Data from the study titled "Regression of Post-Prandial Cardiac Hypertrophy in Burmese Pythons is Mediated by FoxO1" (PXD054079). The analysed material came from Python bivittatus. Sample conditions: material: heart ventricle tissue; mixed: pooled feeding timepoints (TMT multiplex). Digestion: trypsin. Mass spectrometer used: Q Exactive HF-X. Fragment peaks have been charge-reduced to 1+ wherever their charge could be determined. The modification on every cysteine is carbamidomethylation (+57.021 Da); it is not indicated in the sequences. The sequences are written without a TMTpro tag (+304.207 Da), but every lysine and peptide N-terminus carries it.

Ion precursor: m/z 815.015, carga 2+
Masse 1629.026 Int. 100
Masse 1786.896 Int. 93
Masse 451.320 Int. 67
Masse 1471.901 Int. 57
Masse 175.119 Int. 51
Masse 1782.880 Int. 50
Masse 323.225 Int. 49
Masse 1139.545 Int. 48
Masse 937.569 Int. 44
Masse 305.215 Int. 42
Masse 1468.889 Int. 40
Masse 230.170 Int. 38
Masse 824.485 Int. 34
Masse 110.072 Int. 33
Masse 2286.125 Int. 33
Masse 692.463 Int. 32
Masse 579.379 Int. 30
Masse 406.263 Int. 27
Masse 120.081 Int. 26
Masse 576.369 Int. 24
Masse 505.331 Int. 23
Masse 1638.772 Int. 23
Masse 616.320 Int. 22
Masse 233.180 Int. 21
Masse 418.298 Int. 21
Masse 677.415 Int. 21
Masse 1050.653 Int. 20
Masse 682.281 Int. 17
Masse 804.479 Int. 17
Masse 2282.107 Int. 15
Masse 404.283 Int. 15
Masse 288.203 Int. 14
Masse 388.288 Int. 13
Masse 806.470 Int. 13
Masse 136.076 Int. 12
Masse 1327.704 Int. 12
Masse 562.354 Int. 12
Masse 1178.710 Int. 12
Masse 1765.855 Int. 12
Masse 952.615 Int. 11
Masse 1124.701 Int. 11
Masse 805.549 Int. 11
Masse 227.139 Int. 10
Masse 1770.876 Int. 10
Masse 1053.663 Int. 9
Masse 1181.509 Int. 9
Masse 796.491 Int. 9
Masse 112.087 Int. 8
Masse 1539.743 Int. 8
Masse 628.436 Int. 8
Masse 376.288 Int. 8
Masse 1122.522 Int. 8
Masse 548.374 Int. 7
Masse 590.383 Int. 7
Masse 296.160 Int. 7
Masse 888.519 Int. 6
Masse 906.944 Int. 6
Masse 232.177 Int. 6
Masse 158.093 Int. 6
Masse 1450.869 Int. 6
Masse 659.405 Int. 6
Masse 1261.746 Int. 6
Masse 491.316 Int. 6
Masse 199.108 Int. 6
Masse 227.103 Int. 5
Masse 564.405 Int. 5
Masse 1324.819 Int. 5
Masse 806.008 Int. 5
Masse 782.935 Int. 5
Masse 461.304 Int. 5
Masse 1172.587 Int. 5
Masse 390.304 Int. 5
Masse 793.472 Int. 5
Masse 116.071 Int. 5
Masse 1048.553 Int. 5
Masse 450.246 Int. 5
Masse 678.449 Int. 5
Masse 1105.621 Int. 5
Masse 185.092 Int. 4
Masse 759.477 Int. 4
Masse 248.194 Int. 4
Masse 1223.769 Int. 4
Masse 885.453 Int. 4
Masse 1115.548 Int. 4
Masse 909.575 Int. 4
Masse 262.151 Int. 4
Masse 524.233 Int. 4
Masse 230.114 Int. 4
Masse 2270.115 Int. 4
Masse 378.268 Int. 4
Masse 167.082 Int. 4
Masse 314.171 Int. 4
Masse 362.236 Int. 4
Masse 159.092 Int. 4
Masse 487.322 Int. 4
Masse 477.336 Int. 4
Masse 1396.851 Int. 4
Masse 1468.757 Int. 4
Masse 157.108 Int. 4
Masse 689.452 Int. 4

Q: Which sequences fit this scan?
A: TVATFILQK (99%)

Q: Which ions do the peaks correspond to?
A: 120.08 Imm-F, 305.22 cleaved tag, 378.27 a1, 406.26 b1, 451.32 y1, 477.34 a2, 487.32 b2-18, 505.33 b2, 548.37 a3, 562.35 y2-17, 576.37 b3, 579.38 y2, 659.41 b4-18, 677.42 b4, 692.46 y3, 796.49 a5, 805.55 y4, 806.01 precursor-18^2, 806.47 b5-18, 824.49 b5, 909.58 a6, 937.57 b6, 952.62 y5, 1050.65 b7, 1053.66 y6, 1124.70 y7, 1178.71 b8, 1223.77 y8, 1629.03 precursor

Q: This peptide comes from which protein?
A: CCR4-NOT transcription complex subunit 9 (CNOT9, A0A9F2R2Y6), residues 180 to 188.

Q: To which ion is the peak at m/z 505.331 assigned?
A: The peak at m/z 505.331 is b2: the first 2 residues (TV), charge 1+.

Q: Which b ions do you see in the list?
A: b1, b2, b3, b4, b5, b6, b7 and b8.

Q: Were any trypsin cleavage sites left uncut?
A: Missed cleavages: none.